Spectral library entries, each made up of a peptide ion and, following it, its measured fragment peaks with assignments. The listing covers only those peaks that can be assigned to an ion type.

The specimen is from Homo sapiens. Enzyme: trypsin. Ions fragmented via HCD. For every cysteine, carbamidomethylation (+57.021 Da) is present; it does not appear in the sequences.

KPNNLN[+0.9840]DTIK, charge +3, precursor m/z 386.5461
129.103 12 y1-H2O
130.087 11 y1-NH3
147.114 22 y1
187.145 4 int(TI-CO)
189.088 1 int(DT-CO)
208.146 1 b2-H2O
209.130 7 b2-NH3
212.105 2 int(PN)
215.141 1 int(TI)
217.083 3 int(DT)
226.156 20 b2
229.096 5 int(NN)
231.063 3 int(N[+0.9840]D)
242.188 2 y2-H2O
260.198 14 y2
314.100 10 int(N[+0.9840]DT-H2O)
322.190 7 b3-H2O
323.170 5 b3-NH3
326.149 3 int(PNN)
332.111 14 int(N[+0.9840]DT)
340.199 5 b3
343.236 1 y3-H2O
361.247 23 y3
436.233 3 b4-H2O
437.217 88 b4-NH3
445.195 3 int(LN[+0.9840]DT)
454.244 66 b4
458.264 12 y4-H2O
476.275 45 y4
550.304 6 b5-NH3
567.328 9 b5
573.292 16 y5-H2O
591.303 100 y5
665.329 3 b6-NH3
704.388 4 y6
Confidence in the match: confident

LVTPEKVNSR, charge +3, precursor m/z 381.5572
102.055 5 Imm-E
112.088 6 Imm-R-NH3
158.092 4 y1-NH3
171.113 12 int(TP-CO)
173.128 8 int(VT-CO)
175.119 28 y1
181.096 4 int(TP-H2O)
185.165 87 a2
199.108 20 int(TP)
201.124 9 int(VT)
213.160 28 b2
227.102 14 int(PE)
228.172 3 int(KV)
240.135 8 int(EK-H2O)
245.125 2 y2-NH3
258.144 4 int(EK)
262.152 17 y2
277.156 5 y7³⁺
302.183 6 y5²⁺
314.206 3 b3
355.198 4 int(PEK)
357.699 11 y6-H2O²⁺
366.703 4 y6²⁺
375.552 2 p-H2O³⁺
376.193 16 y3
406.224 2 y7-H2O²⁺
406.717 4 y7-NH3²⁺
415.230 100 y7²⁺
456.246 4 int(TPEK)
456.747 13 y8-H2O²⁺
465.754 61 y8²⁺
475.263 33 y4
506.282 7 y9-H2O²⁺
603.358 42 y5
732.399 29 y6
829.452 15 y7
Confidence in the match: confident

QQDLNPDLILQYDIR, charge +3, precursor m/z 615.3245
101.071 21 a1
112.087 5 Imm-R-NH3
136.076 31 Imm-Y
158.092 5 y1-NH3
175.119 62 y1
185.092 4 int(PD-CO)
199.180 30 int(LI-CO)
201.123 20 int(DL-CO)
212.103 4 int(NP)
213.087 38 int(PD)
227.175 17 int(LI)
228.134 4 int(LN)
229.118 7 int(DL)
240.097 4 b2-NH3
242.150 17 int(LQ)
288.202 100 y2
326.171 15 int(PDL)
343.162 4 int(DLN)
355.123 20 b3-NH3
372.147 4 b3
403.232 6 y3
440.213 11 int(DLNP)
468.209 12 b4-NH3
485.236 5 b4
566.295 28 y4
581.263 11 b5-H2O
582.259 16 b5-NH3
599.276 37 b5
677.321 11 y5-NH3
694.353 47 y5
793.342 4 b7-H2O
794.337 11 b7-NH3
807.435 72 y6
811.353 21 b7
858.440 11 y14²⁺
907.408 6 b8-NH3
920.522 24 y7
924.445 20 b8
1033.595 11 y8
Confidence in the match: confident